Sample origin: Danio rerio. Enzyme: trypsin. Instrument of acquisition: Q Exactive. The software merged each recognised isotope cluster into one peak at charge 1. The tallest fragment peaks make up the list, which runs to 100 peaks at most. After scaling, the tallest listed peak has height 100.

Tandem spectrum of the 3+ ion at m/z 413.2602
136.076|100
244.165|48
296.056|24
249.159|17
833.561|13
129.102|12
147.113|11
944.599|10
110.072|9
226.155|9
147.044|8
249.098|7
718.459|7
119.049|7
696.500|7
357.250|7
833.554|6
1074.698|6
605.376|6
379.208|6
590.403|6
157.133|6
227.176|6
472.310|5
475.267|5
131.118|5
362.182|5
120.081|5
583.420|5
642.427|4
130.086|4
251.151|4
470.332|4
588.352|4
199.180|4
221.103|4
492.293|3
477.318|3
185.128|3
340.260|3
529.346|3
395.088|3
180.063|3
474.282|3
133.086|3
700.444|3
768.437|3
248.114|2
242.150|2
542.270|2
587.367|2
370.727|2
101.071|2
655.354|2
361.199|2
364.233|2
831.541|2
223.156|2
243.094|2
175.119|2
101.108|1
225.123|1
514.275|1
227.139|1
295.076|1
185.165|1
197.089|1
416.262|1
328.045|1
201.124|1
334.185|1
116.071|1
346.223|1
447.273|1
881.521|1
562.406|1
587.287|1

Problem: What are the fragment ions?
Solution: 101.071 [Imm-Q] | 101.108 [Imm-K] | 110.072 [Imm-H] | 129.102 [y1-H2O] | 130.086 [y1-NH3] | 136.076 [Imm-Y] | 147.113 [y1] | 199.180 [internal LL-CO] | 223.156 [internal HL-CO] | 226.155 [y2-H2O] | 227.139 [y2-NH3] | 227.176 [internal LL] | 242.150 [internal LQ] | 244.165 [y2] | 249.159 [a2] | 251.151 [internal HL] | 340.260 [internal LLL] | 357.250 [y3] | 364.233 [internal HLL] | 379.208 [internal LQH] | 470.332 [y4] | 477.318 [internal HLLL] | 492.293 [internal LQHL] | 514.275 [a4] | 529.346 [y9-NH3(2+)] | 542.270 [b4] | 583.420 [y5] | 655.354 [b5] | 696.500 [y6] | 768.437 [b6] | 833.561 [y7] | 881.521 [b7] | 944.599 [y8-NH3] | 1074.698 [y9]

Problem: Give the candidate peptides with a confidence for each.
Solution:
#1 YLQHLLLLPK | firm, 99%

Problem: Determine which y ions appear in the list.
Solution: y1, y2, y3, y4, y5, y6, y7 and y9.

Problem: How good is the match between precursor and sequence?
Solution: Computed m/z 413.2604, giving -0.5 ppm error.

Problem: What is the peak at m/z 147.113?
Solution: For m/z 147.113, the assignment is y1: the last residue (K), charge 1+.